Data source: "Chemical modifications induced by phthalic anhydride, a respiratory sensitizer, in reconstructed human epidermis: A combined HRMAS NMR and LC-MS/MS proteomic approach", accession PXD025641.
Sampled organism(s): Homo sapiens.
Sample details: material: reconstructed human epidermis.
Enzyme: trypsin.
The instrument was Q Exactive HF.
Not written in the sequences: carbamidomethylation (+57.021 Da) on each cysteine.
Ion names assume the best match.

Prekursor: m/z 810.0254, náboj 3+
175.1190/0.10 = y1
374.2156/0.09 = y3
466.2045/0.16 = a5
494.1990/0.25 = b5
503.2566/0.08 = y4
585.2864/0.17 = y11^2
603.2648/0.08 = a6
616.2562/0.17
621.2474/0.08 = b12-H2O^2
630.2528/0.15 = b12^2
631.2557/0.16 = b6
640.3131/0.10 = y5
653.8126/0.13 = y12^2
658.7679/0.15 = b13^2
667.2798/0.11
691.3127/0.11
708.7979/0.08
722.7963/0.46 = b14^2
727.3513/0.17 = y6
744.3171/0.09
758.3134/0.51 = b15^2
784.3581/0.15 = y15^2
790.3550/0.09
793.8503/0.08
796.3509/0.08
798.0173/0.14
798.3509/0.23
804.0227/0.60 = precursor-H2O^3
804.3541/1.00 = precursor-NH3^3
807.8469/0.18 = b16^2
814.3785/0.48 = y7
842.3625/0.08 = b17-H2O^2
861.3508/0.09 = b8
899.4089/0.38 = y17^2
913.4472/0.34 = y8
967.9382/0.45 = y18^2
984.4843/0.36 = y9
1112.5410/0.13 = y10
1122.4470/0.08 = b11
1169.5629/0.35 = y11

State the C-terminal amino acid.
The residue is arginine (R).

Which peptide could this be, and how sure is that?
1. (pyro)-QSGTHHTESSSHGQAVSSHEQAR	0.99